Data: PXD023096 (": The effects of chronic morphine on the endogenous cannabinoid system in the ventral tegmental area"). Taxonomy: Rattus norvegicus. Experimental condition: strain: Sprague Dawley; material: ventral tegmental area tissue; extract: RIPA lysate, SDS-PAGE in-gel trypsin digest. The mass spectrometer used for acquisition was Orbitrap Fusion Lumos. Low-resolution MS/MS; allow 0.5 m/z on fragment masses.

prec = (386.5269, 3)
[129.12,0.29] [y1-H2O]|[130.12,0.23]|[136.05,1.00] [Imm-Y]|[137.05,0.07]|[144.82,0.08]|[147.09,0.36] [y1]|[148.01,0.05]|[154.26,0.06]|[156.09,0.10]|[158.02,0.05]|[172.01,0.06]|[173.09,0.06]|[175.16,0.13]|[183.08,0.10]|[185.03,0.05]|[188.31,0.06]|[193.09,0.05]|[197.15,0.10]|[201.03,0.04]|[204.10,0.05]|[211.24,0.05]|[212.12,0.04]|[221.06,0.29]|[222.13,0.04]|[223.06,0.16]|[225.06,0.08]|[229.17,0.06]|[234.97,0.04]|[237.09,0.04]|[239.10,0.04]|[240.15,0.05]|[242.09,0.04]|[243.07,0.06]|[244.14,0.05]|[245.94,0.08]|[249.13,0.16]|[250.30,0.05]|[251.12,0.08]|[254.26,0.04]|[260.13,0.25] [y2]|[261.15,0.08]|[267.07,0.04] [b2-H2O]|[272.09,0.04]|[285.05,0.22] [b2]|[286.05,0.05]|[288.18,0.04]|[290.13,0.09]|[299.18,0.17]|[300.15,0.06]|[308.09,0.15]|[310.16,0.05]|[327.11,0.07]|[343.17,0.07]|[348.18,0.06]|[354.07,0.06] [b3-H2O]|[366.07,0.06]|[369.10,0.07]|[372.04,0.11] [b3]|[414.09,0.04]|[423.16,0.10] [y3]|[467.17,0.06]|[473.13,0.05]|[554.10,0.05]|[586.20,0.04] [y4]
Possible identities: {"M[+15.9949]HSLSYYLK": "secure"}
Modifications: oxidation on M1; Formula: C53H80N12O15S; Calculated mass: 1156.5587 Da; Order not fixed by the main ion series: M1-H2, L4-S5